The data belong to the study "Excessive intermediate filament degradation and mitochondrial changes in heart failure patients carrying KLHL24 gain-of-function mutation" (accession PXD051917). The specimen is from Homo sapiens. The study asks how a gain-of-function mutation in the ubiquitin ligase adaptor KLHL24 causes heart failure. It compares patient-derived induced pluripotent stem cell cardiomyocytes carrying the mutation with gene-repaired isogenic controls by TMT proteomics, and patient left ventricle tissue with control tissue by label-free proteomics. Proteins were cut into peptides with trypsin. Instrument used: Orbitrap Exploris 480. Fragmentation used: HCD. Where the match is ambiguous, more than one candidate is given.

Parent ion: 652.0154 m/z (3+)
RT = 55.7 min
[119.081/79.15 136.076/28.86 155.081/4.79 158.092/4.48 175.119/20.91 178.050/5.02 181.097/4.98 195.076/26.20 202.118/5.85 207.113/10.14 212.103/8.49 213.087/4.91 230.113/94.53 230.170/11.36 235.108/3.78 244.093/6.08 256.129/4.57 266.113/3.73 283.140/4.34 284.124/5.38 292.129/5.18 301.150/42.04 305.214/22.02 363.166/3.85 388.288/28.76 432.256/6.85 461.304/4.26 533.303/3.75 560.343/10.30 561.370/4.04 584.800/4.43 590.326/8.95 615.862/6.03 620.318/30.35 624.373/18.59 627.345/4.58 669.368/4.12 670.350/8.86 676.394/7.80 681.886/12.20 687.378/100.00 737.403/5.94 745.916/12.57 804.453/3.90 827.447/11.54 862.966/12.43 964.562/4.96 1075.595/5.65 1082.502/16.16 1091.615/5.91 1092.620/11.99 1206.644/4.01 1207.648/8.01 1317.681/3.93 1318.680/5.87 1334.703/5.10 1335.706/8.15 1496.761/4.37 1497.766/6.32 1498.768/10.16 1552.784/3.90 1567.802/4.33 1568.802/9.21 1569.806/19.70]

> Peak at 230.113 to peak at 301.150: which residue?
Gap: 71.037 | Match: alanine (A) | Residue mass: 71.037

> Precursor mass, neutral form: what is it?
1953.024 Da, from (m/z − 1.00728) × 3.

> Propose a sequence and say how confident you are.
TQAYQDQK[TMTpro]PGTSGLR
Match confidence: near certain, 99%

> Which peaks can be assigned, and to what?
136.076 = immonium Y, 155.081 = int(PG), 158.092 = y1-NH3, 175.119 = y1, 202.118 = a2, 207.113 = int(AY-CO), 212.103 = b2-H2O, 213.087 = b2-NH3, 230.113 = b2, 235.108 = int(AY), 244.093 = int(QD), 256.129 = int(PGT), 283.140 = b3-H2O, 284.124 = b3-NH3, 292.129 = int(YQ), 301.150 = b3, 305.214 = tag ion, 363.166 = int(QAY), 432.256 = y4, 533.303 = y5, 560.343 = y8 2+, 561.370 = int(QK[TMTpro]), 590.326 = y6, 615.862 = y9-NH3 2+, 624.373 = y9 2+, 669.368 = y7-H2O, 670.350 = y7-NH3, 676.394 = int(DQK[TMTpro]), 681.886 = y10 2+, 687.378 = y7, 737.403 = y11-NH3 2+, 745.916 = y11 2+, 804.453 = int(QDQK[TMTpro]), 827.447 = y12 2+, 862.966 = y13 2+

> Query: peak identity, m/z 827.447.
mz=827.447; ion=y12 2+; description=the last 12 residues (YQDQKPGTSGLR), charge 2+

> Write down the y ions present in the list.
y1, y4, y5, y6, y7, y8, y9, y10, y11, y12 and y13.

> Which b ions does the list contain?
b2 and b3.